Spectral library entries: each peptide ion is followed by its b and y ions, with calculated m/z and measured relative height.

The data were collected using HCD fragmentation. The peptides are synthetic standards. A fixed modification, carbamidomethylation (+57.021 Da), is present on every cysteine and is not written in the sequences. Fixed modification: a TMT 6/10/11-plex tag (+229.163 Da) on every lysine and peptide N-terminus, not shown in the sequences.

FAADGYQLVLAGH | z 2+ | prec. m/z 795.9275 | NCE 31
156.0768	999	y1
213.0982	889	y2
284.1353	539	y3
377.2386	90	b1
397.2194	410	y4
448.2757	70	b2
496.2878	80	y5
519.3129	70	b3
609.3719	30	y6
634.3398	250	b4
691.3613	200	b5
854.4246	130	b6
957.5153	20	y9
982.4832	300	b7
1095.5673	230	b8
1194.6356	200	b9
1307.7197	90	b10
1378.7568	50	b11
1435.7783	40	b12

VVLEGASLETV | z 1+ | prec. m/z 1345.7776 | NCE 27
329.2386	180	b1
428.3070	350	b2
541.3911	310	b3
670.4337	669	b4
727.4551	270	b5
798.4922	729	b6
885.5243	559	b7
918.4778	60	y9
998.6083	480	b8
1017.5463	40	y10
1127.6510	999	b9
1228.6986	430	b10

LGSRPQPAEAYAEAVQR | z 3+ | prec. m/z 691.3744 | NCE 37
175.1190	799	y1
303.1775	100	y2
322.2081	225	b4++
343.2543	200	b1
370.7345	50	b5++
400.2757	100	b2
402.2459	75	y3
434.7637	125	b6++
473.2831	524	y4
483.2901	25	b7++
487.3078	125	b3
518.8087	75	b8++
583.3300	375	b9++
602.3256	150	y5
602.8015	50	y11++
618.8485	475	b10++
643.4089	50	b4
673.3628	325	y6
700.3802	599	b11++
735.8987	575	b12++
800.4200	999	b13++
835.9386	475	b14++
836.4261	874	y7
836.9237	350	y15++
865.4344	200	y16++
885.4728	75	b15++
907.4632	400	y8
949.5021	175	b16++
1036.5059	200	y9
1107.5430	125	y10
1165.6527	25	b9
1204.5957	425	y11
1236.6898	50	b10
1429.7070	175	y13

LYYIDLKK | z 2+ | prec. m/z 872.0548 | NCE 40
343.2543	959	b1
376.2757	999	y1
506.3176	799	b2
537.8680	60	y5++
669.3809	659	b3
733.5336	330	y2
782.4650	210	b4
846.6177	909	y3
897.4919	859	b5
961.6447	430	y4
1010.5760	100	b6
1074.7288	220	y5
1237.7920	270	y6
1400.8553	260	y7

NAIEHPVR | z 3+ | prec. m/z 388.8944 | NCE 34
175.1190	300	y1
186.1237	80	y3++
254.6532	100	y4++
274.1874	80	y2
344.2131	210	b1
371.2401	999	y3
397.7216	70	b5++
415.2502	719	b2
508.2990	160	y4
528.3343	300	b3
637.3416	80	y5
657.3769	360	b4

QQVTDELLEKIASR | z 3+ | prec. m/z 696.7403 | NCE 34
175.1190	290	y1
262.1510	80	y2
333.1881	100	y3
358.2288	300	b1
402.2687	390	y5++
446.2722	90	y4
466.7899	70	y6++
486.2874	200	b2
523.3320	90	y7++
579.8740	390	y8++
585.3558	150	b3
644.3953	999	y9++
686.4034	80	b4
701.9088	100	y10++
752.4326	120	y11++
801.4304	400	b5
801.9669	100	y12++
821.9744	180	b10++
865.9962	170	y13++
878.5165	80	b11++
914.0350	70	b12++
930.4730	240	b6
932.5726	50	y6
957.5510	170	b13++
1043.5570	70	b7
1045.6567	40	y7
1156.6411	20	b8
1285.6837	20	b9

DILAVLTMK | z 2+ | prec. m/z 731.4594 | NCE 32
345.1971	669	b1
376.2757	490	y1
458.2812	739	b2
507.3162	340	y2
571.3653	799	b3
608.3639	739	y3
642.4024	999	b4
721.4479	949	y4
741.4708	899	b5
820.5164	679	y5
854.5549	460	b6
891.5535	749	y6
955.6025	250	b7
1004.6376	629	y7
1086.6431	80	b8
1117.7217	290	y8

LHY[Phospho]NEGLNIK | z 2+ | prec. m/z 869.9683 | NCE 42
343.2543	949	b1
376.2757	999	y1
480.3132	659	b2
489.3598	340	y2
512.2286	80	b6++
603.4027	290	y3
698.8448	60	y9++
716.4868	90	y4
723.3428	140	b3
773.5082	240	y5
837.3857	130	b4
902.5508	110	y6
966.4283	100	b5
1016.5938	100	y7
1023.4498	80	b6
1136.5339	180	b7
1250.5768	60	b8

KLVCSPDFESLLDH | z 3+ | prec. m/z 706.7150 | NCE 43
156.0768	969	y1
271.1037	390	y2
294.2177	130	b1++
350.7597	180	b2++
384.1878	60	y3
400.2939	220	b3++
480.3093	240	b4++
497.2718	10	y4
523.8253	270	b5++
587.4281	130	b1
629.8651	999	b7++
700.5121	80	b2
703.3994	150	b8++
767.9207	140	b9++
799.5806	70	b3
811.4366	40	b10++
959.6112	40	b4
1046.6433	40	b5
1258.7230	30	b7

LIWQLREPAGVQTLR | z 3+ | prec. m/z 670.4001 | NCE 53
175.1190	649	y1
288.2030	80	y2
343.2543	999	b1
389.2507	40	y3
456.3383	709	b2
517.3093	30	y4
520.3344	50	b6++
584.8557	40	b7++
633.3820	10	b8++
642.4177	140	b3
668.9006	20	b9++
673.3992	40	y6
697.4113	50	b10++
744.4363	50	y7
770.4763	120	b4
841.4890	120	y8
883.5603	20	b5
970.5316	20	y9

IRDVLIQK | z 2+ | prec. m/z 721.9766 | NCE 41
343.2543	140	b1
376.2757	999	y1
499.3554	130	b2
504.3343	400	y2
614.3823	190	b3
617.4184	200	y3
730.5024	170	y4
826.5348	130	b5
829.5709	150	y5
944.5978	160	y6
1067.6775	190	b7

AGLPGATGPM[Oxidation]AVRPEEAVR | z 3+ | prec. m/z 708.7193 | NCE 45
175.1190	949	y1
274.1874	50	y2
301.2073	370	b1
345.2245	280	y3
350.6848	40	y6++
358.2288	969	b2
428.7354	20	y7++
471.3128	999	b3
474.2671	230	y4
478.2696	40	y8++
513.7881	90	y9++
568.3656	30	b4
603.3097	50	y5
625.3871	420	b5
664.3430	20	y12++
696.4242	190	b6
700.3624	629	y6
797.4719	90	b7
854.4933	140	b8
890.4667	30	b16++
1026.5691	10	y9

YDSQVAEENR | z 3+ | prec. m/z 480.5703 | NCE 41
175.1190	200	y1
289.1619	250	y2
418.2045	170	y3
508.2605	999	b2
547.2471	190	y4
595.2925	150	b3
618.2842	589	y5
717.3526	210	y6
723.3511	140	b4